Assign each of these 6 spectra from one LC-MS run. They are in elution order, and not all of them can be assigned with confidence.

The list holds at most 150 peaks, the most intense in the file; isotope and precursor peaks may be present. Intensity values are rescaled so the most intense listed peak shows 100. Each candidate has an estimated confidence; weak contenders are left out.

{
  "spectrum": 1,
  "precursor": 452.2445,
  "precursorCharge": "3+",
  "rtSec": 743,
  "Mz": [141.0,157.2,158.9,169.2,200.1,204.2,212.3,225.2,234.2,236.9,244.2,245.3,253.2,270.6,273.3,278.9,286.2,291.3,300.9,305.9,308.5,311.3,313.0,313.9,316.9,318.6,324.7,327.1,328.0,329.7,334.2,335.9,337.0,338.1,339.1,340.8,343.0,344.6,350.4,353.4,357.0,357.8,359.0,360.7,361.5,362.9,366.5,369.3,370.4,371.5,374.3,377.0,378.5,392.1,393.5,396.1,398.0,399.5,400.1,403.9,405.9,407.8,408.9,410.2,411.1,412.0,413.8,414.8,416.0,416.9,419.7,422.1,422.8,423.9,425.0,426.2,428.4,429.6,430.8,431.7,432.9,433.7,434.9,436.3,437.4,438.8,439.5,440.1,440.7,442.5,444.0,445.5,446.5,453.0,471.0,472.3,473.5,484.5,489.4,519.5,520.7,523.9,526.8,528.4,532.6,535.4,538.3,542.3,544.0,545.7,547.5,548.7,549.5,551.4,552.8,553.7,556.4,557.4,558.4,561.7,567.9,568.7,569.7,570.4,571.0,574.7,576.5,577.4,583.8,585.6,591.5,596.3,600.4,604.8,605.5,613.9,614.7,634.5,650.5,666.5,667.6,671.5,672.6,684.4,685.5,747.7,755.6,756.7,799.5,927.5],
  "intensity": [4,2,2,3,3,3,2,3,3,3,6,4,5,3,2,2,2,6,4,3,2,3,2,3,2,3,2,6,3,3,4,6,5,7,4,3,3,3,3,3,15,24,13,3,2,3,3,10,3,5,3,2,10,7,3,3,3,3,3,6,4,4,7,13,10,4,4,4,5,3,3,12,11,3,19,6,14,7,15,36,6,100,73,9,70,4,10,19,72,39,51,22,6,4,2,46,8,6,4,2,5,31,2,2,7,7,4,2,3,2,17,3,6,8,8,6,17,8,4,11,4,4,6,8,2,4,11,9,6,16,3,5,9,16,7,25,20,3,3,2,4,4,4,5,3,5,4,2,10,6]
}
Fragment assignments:
y2 234.2
b2 244.2
y6 2+ 378.5
y3-H2O 410.2
y3 428.4
y7 2+ 442.5
b4 472.3
b4 13C 473.5
y9-H2O 2+ 547.5
y4 556.4
y4 13C 557.4
b9 2+ 561.7
b5 600.4
b10 2+ 604.8
y5 684.4
b7 799.5
b8 927.5
Suggested sequence: SRIDQAQKH(cam)SK (prob. 55%) or SRIDQAQKHSK(cam) (prob. 10%) or none of these (prob. 35%)
Measured neutral mass: 1353.712 Da

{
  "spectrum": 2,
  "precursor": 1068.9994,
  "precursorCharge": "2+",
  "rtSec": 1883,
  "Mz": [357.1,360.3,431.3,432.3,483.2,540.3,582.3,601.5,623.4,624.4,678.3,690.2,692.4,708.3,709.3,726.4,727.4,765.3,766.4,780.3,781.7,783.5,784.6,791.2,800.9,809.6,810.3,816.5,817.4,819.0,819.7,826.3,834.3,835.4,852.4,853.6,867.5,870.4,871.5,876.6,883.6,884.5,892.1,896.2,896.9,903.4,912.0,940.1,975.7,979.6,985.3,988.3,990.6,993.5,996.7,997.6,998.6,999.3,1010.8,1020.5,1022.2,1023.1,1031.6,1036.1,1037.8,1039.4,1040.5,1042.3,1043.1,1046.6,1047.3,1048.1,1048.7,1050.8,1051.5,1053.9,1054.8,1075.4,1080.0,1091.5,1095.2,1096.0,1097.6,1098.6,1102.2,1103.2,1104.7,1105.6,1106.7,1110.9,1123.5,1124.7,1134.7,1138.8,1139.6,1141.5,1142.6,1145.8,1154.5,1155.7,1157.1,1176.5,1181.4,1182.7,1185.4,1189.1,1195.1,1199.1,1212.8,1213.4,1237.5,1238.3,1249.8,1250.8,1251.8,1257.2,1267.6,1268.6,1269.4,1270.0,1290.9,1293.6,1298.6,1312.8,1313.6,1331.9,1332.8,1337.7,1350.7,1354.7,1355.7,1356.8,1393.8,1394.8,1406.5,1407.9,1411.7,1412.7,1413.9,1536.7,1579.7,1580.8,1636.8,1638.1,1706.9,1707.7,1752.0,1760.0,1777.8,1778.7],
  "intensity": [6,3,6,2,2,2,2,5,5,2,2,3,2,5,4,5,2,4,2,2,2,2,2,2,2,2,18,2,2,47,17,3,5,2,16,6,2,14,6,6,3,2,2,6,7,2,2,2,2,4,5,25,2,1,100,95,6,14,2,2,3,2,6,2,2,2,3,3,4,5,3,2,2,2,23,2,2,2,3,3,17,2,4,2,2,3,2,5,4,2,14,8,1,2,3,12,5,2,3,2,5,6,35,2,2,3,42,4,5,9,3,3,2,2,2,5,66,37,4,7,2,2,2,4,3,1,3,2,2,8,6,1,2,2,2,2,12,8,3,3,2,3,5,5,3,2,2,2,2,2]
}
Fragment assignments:
y3 360.3
y4 431.3
y4 13C 432.3
y6 601.5
b9-H2O 708.3
b9 726.4
b9 13C 727.4
b10-H2O 765.3
b10-H2O 13C 766.4
y18 2+ 819.0
b11-H2O 852.4
b11-H2O 13C 853.6
b11 870.4
b11 13C 871.5
y9 883.6
y9 13C 884.5
y10 996.7
y11 1097.6
y11 13C 1098.6
b14-H2O 1123.5
b14 1141.5
b14 13C 1142.6
y12 1154.5
y13 1267.6
y13 13C 1268.6
y14 1354.7
y14 13C 1355.7
y15-H2O 1393.8
y15-H2O 13C 1394.8
y15 1411.7
y15 13C 1412.7
b18 1536.7
y17 1579.7
y17 13C 1580.8
y18 1636.8
b21 1777.8
b21 13C 1778.7
Suggested sequence: GSP(ox)GADGPAGSP(ox)GTP(ox)GPQGIAGQR (prob. 75%) or none of these (prob. 25%)
Measured neutral mass: 2135.984 Da

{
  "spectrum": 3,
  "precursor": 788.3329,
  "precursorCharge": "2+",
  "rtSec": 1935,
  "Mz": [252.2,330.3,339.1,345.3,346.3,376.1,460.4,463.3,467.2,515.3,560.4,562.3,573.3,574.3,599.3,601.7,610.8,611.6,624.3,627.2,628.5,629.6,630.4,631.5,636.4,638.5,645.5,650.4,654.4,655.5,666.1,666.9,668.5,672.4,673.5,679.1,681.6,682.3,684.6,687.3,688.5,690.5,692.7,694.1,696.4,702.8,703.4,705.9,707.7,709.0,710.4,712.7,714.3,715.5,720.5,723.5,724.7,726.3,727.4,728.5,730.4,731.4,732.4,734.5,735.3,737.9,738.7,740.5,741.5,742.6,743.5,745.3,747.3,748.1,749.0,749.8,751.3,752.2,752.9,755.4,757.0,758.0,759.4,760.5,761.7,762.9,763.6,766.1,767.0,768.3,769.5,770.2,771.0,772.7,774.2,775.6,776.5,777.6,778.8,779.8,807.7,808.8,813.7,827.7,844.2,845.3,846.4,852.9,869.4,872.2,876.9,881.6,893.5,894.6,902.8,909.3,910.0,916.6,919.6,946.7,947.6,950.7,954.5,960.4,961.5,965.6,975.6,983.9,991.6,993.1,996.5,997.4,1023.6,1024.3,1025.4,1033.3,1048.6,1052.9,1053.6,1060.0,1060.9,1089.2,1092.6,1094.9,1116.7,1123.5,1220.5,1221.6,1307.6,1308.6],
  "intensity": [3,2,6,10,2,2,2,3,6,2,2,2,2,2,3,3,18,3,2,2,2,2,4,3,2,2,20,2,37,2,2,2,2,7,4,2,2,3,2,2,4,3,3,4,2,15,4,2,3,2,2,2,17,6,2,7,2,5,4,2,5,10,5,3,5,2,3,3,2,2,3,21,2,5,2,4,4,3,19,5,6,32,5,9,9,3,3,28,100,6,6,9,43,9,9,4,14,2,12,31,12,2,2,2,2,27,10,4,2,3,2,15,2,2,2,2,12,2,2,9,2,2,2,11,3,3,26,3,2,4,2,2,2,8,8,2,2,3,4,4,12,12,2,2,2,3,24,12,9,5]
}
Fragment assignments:
b2-NH3 252.2
b3-NH3 339.1
y3 467.2
b5-NH3 599.3
y10 2+ 610.8
y4 630.4
y11-H2O 2+ 645.5
y11 2+ 654.4
y12 2+ 702.8
b6-NH3 or y5-NH3 714.3
b6 or y5 731.4
y7 845.3
y7 13C 846.4
y8 960.4
y8 13C 961.5
y9 1123.5
y10 1220.5
y10 13C 1221.6
y11 1307.6
y11 13C 1308.6
Suggested sequence: K(carb)PSPYDGGTYC(cam)C(cam)K (prob. 55%) or (carb)-KPSPYDGGTYC(cam)C(cam)K (prob. 35%)
Source protein: Myosin-binding protein C, slow-type (Mybpc1, A0A571BEN1)
Position in protein: 1077-1089
Measured neutral mass: 1574.651 Da

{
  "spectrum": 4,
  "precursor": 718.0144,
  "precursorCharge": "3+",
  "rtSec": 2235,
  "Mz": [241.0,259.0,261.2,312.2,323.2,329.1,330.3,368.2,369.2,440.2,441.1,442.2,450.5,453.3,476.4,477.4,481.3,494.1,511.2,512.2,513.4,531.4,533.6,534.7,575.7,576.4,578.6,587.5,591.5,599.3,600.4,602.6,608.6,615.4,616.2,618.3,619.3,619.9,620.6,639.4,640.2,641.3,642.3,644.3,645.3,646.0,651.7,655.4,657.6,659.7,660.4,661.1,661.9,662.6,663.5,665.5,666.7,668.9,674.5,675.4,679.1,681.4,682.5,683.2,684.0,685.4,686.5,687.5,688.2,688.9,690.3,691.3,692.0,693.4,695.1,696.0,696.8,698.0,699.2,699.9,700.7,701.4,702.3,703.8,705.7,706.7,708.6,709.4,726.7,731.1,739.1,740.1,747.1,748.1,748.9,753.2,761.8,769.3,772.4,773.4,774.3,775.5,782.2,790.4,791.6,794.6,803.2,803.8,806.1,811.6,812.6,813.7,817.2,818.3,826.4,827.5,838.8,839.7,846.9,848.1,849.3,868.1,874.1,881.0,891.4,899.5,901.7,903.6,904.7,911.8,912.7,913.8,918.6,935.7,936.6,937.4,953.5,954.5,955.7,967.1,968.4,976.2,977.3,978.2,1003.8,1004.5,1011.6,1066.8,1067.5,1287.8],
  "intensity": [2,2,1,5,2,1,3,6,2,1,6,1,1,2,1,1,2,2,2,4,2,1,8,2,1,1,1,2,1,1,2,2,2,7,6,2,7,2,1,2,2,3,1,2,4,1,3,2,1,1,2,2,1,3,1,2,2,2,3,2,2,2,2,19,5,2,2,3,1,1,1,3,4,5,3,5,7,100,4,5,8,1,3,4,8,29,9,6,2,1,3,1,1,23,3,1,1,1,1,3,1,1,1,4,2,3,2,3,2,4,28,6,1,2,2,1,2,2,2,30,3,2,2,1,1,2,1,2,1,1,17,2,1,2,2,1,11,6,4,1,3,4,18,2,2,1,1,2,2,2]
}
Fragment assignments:
b4-NH3 441.1
b4-NH3 13C 442.2
b5-NH3 512.2
y10 2+ 619.3
b6-NH3 641.3
b6-NH3 13C 642.3
y11 2+ 683.2
y5 708.6
y12 2+ 748.1
y13 2+ 812.6
y14 2+ 848.1
y15 2+ 912.7
y16 2+ 977.3
Suggested sequence: QAEEAEEQSNTNLSK(carb)FRK (prob. 60%) or QAEEAEEQSNTNLSKFRK(carb) (prob. 25%) or none of these (prob. 15%)
Source protein: Myosin-2 (Myh2, G3UW82)
Position in protein: 1888-1905
Measured neutral mass: 2151.021 Da

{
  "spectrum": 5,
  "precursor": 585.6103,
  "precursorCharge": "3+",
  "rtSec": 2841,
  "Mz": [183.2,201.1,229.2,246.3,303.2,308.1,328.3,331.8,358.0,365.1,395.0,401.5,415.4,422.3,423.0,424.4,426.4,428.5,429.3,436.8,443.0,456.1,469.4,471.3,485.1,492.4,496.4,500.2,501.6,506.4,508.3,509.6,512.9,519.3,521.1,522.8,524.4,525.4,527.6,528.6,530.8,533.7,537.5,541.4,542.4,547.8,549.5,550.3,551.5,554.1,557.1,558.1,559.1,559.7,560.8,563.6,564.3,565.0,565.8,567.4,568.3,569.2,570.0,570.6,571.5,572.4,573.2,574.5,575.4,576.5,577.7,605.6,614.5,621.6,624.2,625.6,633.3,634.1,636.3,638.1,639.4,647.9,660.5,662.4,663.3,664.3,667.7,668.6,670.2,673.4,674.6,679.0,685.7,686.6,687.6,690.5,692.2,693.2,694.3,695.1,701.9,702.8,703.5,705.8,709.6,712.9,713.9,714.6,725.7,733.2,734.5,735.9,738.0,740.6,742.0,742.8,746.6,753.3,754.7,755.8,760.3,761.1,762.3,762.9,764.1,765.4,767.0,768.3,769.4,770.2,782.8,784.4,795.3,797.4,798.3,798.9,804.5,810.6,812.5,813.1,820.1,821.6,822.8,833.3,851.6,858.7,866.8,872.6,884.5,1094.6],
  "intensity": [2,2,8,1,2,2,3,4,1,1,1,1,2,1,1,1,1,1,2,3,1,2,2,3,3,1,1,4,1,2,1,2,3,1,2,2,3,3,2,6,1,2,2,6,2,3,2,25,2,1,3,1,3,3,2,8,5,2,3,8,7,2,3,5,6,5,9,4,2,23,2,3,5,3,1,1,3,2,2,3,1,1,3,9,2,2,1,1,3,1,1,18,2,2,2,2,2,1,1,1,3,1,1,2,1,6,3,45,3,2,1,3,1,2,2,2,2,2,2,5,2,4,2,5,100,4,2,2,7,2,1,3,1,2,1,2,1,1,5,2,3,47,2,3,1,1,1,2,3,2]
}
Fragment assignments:
b3 328.3
b9 2+ 567.4
y10 2+ 679.0
y11 2+ 714.6
y12 2+ 764.1
y6 784.4
y13 2+ 821.6
Suggested sequence: IDVAEEEK(cam)YDMEVK (prob. 30%) or IDVAEEEKYDME(cam)VK (prob. 20%) or IDVAEEEKYDM(cam)EVK (prob. 10%) or IDVAEEEKYDMEVK(cam) (prob. 5%) or none of these (prob. 35%)
Measured neutral mass: 1753.809 Da

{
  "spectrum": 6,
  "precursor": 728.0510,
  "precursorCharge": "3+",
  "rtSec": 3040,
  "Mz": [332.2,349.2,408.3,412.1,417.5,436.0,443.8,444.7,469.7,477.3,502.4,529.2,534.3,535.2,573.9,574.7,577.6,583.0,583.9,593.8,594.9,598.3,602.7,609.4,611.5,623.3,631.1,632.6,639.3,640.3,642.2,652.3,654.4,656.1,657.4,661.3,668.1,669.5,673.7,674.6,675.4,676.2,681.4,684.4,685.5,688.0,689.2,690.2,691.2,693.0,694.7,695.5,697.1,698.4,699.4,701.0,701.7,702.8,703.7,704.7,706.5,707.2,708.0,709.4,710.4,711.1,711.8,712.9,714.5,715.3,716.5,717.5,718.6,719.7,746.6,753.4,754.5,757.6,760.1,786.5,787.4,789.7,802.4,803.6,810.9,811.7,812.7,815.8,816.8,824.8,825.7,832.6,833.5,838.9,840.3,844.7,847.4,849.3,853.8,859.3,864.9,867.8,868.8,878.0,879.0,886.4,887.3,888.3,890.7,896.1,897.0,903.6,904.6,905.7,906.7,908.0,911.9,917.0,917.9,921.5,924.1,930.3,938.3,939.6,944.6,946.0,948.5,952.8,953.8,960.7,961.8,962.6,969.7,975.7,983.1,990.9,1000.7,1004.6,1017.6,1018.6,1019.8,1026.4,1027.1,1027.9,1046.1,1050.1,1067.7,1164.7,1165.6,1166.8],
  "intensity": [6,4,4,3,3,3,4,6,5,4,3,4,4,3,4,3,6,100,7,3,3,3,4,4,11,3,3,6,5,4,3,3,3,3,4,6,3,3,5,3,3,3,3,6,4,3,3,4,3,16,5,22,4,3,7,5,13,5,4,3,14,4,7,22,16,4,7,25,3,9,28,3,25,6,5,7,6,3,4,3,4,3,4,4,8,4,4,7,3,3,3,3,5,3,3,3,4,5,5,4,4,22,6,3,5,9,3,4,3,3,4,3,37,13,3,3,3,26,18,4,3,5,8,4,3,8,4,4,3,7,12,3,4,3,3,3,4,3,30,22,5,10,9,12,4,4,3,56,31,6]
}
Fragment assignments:
y4 477.3
y10 2+ 583.0
b13-H2O 2+ 706.5
y13-H2O 2+ 709.4
b13 2+ 715.3
y13 2+ 718.6
y6 753.4
y16 2+ 867.8
y17 2+ 917.0
y8 938.3
y9 1067.7
y10 1164.7
y10 13C 1165.6
Suggested sequence: YK(cm)VLNASAIPEGQYIDSKK (prob. 70%) or none of these (prob. 30%)
Measured neutral mass: 2181.131 Da

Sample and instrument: The sample derives from Mus musculus. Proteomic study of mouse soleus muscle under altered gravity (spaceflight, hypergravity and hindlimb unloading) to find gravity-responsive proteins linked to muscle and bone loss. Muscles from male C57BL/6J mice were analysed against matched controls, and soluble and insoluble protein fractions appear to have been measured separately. The sample: strain: C57BL/6J; material: soleus muscle; treatment: hindlimb unloading. Digestion of the proteins employed trypsin. The peptides were measured on LTQ Orbitrap Elite. The fragment scans are low resolution (about ±0.5 m/z).